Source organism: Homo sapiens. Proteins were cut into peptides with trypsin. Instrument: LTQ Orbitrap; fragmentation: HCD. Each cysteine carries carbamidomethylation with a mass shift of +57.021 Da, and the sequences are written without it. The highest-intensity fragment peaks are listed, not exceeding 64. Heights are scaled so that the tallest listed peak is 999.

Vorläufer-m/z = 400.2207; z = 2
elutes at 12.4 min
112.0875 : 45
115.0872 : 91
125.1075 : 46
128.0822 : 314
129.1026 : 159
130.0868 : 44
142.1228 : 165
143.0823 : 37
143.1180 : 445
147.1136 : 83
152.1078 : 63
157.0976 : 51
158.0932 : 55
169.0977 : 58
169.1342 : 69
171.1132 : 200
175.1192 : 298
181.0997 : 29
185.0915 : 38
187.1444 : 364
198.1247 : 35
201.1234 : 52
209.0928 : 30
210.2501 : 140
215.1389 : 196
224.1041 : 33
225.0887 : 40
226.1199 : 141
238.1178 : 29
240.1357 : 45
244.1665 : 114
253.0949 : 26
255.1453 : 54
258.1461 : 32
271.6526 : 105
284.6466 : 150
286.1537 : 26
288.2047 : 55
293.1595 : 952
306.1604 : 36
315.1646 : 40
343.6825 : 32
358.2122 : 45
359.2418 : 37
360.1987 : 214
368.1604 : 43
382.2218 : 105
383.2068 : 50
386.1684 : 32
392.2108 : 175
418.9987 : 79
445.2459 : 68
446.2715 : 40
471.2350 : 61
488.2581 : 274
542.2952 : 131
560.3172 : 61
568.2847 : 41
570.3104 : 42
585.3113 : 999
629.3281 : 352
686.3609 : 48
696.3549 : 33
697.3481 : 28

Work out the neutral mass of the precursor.
The m/z less the proton mass (1.00728), all multiplied by 2, is 798.427 Da.

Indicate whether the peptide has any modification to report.
The answer is no.

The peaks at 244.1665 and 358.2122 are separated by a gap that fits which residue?
Taking the difference yields 114.0457, in agreement with asparagine (N), residue mass 114.0429.

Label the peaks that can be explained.
y1: 147.1136
y2: 244.1665
y3: 358.2122
y4: 445.2459
y5: 542.2952
y5²⁺: 271.6526
y6: 629.3281
y6²⁺: 315.1646
b2: 171.1132
b3: 258.1461
y1-H2O: 129.1026
y1-NH3: 130.0868
y6-H2O²⁺: 306.1604
b3-H2O: 240.1357
a2: 143.1180
int. SPSN: 386.1684

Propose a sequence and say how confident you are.
AVSPSNPK
Confidence: 0.99

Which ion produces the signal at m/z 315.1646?
m/z 315.1646 = y6²⁺; the last 6 residues (SPSNPK), charge 2+.

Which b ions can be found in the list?
b2 and b3.

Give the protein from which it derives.
Ensconsin (MAP7, Q14244), residues 313 to 320.

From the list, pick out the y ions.
y1, y2, y3, y4, y5 and y6.